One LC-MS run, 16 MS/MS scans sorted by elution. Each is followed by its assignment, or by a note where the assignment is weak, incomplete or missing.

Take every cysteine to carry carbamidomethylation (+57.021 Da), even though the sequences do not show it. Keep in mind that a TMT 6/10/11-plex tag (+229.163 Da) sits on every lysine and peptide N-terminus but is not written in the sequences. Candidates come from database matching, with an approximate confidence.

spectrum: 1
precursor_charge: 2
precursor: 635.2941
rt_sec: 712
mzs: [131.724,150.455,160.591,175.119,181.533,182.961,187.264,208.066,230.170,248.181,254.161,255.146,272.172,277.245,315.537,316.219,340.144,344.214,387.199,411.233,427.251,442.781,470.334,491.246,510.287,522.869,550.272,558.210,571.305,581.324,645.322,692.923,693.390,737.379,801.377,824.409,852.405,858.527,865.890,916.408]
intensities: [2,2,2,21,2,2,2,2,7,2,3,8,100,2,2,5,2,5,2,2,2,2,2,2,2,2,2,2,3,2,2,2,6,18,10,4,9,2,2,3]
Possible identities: unidentified

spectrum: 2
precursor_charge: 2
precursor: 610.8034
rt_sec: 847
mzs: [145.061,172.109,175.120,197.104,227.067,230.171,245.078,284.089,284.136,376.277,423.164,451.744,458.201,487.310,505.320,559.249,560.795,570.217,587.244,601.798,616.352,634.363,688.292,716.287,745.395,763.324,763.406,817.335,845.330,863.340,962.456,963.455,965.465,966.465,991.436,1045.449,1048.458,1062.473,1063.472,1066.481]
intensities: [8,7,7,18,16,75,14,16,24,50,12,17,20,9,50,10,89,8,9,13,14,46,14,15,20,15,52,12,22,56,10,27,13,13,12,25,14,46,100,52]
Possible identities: none found

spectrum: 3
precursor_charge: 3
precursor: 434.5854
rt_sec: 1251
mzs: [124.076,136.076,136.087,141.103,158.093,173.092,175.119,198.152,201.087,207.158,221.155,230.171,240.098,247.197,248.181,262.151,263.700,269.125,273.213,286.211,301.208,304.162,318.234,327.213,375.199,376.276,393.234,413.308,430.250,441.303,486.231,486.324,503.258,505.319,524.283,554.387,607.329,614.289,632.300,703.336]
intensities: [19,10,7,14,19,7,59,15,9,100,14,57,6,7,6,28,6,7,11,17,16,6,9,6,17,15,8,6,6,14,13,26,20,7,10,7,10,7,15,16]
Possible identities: unassigned

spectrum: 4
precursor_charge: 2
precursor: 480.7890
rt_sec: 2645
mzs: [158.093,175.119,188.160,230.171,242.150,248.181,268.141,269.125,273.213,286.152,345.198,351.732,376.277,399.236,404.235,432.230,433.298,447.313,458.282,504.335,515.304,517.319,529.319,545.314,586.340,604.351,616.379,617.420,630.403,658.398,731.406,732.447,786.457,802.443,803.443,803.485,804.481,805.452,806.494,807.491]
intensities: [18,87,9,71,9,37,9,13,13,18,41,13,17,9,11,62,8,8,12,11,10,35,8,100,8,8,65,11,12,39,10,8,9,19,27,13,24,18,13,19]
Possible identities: no peptide assigned

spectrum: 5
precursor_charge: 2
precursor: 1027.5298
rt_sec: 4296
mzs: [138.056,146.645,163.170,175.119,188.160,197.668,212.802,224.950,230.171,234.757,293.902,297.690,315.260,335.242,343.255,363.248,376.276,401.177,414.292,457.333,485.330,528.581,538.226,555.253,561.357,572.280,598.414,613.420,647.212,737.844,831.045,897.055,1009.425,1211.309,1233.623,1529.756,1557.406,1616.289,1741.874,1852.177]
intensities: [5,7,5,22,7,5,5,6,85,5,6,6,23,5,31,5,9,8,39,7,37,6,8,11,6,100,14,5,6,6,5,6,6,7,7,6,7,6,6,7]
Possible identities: {"LAALSGGQGSGAAPDGPNER": "90%"}
Formula: C82[13C]4H141N26[15N]O31
Matched intensity: 68%
Order not shown by the fragments: S5-D15, G16-E19
Assigned peaks: y1 175.119, intact tag 230.171, a1 315.260, b1 343.255, y3-NH3 401.177, b2 414.292, a3 457.333, b3 485.330, y5-NH3 555.253, y5 572.280, b4 598.414

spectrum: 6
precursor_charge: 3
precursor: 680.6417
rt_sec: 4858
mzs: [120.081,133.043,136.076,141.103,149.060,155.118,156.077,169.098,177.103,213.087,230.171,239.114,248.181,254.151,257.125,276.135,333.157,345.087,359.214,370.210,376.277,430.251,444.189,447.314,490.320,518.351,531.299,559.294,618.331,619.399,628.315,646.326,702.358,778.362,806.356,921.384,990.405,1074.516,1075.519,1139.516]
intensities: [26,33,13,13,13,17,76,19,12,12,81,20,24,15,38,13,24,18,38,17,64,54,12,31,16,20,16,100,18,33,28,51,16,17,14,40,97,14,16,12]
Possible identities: unassigned

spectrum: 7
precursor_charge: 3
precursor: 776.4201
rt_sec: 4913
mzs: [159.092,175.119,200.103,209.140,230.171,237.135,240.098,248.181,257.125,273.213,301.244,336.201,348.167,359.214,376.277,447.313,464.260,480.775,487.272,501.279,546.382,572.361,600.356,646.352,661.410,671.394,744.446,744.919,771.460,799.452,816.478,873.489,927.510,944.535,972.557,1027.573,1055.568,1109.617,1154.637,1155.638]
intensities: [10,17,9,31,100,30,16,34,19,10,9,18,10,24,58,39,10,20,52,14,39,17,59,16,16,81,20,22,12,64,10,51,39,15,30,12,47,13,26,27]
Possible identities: unknown

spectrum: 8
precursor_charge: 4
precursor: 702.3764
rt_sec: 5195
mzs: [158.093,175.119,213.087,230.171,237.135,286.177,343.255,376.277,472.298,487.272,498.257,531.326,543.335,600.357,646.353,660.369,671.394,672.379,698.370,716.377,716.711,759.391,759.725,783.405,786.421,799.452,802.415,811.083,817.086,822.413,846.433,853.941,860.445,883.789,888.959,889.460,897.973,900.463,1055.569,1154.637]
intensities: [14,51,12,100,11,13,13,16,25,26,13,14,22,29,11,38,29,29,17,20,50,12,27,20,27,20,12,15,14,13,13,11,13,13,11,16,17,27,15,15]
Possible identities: unassigned

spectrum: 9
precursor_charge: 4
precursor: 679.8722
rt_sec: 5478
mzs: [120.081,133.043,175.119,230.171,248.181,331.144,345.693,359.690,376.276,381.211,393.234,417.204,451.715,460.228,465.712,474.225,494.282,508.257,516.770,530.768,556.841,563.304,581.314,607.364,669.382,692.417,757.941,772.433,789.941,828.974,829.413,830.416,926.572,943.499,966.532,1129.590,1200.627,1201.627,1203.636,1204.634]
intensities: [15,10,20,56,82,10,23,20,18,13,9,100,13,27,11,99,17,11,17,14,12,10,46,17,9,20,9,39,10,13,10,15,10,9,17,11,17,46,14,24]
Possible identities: unknown

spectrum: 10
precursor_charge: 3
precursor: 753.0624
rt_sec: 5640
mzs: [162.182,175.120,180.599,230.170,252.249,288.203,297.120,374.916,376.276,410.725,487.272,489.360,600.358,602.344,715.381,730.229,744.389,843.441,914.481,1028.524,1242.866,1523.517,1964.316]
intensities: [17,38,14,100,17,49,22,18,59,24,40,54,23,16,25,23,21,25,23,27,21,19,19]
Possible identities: {"EQLDQANLANQALSEDIR": "90%"}
Formula: C91[13C]4H158N27[15N]O35
Matched intensity: 51%
Order not shown by the fragments: E1-Q2, L8-D16
Assigned peaks: y1 175.120, intact tag 230.170, y2 288.203, b2 487.272, b3 600.358, b4 715.381, b5 843.441, b6 914.481, b7 1028.524

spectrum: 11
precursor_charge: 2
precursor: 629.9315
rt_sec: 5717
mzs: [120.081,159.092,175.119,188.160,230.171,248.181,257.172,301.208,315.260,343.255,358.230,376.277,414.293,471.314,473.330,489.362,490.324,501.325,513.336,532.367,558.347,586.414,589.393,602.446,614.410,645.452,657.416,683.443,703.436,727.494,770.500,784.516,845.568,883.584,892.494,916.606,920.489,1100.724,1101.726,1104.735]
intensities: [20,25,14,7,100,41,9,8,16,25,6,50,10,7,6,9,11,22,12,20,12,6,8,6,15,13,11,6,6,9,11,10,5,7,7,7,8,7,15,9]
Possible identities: {"LASIIGVK": "95%"}
Formula: C53[13C]8H109N11[15N]2O14
Matched intensity: 54%
Order not shown by the fragments: none
Assigned peaks: intact tag 230.171, a1 315.260, b1 343.255, y1 376.277, b2 414.293, a3 473.330, b3 501.325, y3 532.367, a4 586.414, b4 614.410, y4 645.452, b5 727.494, b6 784.516, y6 845.568, b7 883.584, y7 916.606

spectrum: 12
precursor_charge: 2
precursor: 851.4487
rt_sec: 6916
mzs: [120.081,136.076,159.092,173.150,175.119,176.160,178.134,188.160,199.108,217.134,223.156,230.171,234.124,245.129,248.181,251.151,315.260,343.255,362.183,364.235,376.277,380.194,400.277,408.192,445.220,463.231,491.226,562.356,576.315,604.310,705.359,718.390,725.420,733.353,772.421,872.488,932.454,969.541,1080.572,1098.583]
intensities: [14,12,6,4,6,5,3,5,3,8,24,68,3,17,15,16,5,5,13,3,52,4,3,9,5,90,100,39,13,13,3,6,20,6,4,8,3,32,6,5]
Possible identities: no reliable match

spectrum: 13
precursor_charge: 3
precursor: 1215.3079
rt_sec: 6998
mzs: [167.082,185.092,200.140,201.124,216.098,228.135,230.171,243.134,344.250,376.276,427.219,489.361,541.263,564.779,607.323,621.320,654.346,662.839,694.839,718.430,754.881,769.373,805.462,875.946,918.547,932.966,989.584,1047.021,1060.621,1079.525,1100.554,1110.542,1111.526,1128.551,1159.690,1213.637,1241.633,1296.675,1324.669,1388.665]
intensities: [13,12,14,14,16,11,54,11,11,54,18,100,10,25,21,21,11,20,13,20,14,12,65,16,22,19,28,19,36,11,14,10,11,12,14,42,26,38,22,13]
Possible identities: {"RSYSSSSGSLM(+15.99)PSLENLDLSQVAAISNDLK": "90%"}
Formula: C149[13C]8H261N39[15N]2O55S
Matched intensity: 80%
Order not shown by the fragments: R1-S9, P12-Q21, N27-D28
Assigned peaks: internal PS-H2O 167.082, internal PS 185.092, internal NL-CO 200.140, internal SL 201.124, internal SQ 216.098, internal NL 228.135, intact tag 230.171, internal LE 243.134, y1 376.276, internal PSLE 427.219, y2 489.361, internal PSLEN 541.263, b9^2+ 564.779, b10^2+ 621.320, internal PSLENL 654.346, b11^2+ 694.839, y4 718.430, y5 805.462, y6 918.547, y7 989.584, y8 1060.621, a9 1100.554, b9-H2O 1110.542, b9-NH3 1111.526, b9 1128.551, y9 1159.690, a10 1213.637, b10 1241.633, b11-CH4SO 1324.669, b11 1388.665

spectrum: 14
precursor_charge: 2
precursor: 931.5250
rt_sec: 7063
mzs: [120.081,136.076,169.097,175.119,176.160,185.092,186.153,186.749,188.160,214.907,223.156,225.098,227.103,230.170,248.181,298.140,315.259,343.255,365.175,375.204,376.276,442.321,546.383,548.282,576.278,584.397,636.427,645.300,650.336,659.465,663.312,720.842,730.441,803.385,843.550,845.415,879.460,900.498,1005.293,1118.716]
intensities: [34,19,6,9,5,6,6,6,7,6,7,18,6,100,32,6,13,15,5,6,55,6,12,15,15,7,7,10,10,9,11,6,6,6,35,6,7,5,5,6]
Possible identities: no reliable match

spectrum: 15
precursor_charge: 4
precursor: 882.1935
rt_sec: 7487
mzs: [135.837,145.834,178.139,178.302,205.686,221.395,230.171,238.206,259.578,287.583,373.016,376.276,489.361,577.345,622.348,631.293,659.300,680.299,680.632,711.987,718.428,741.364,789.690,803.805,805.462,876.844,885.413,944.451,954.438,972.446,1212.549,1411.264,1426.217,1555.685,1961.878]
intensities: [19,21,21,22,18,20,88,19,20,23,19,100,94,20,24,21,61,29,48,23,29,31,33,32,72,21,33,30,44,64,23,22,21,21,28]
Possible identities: no reliable match

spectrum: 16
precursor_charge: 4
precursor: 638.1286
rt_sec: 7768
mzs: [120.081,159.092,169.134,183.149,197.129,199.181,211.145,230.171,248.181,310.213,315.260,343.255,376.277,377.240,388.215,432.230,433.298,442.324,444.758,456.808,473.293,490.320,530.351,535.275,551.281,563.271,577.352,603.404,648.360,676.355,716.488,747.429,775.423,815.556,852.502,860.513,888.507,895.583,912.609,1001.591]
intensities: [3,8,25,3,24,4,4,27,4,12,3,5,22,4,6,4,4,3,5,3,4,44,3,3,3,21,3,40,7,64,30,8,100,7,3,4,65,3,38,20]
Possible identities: unassigned

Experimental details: Taxon: Mus musculus. Triton X-100 insoluble spinal cord fraction, EasyPep trypsin/Lys-C digestion, TMT labelling, pooled, high-pH reversed-phase fractionation into 8 fractions, 135 min nanoLC gradient, Orbitrap Fusion Lumos, MS2 at 50k resolution. Recorded for this sample: material: spinal cord, Triton X-100 insoluble fraction; extract: 0.5% Triton X-100 insoluble fraction. Digestion was done with trypsin. Acquisition instrument: Orbitrap Fusion Lumos.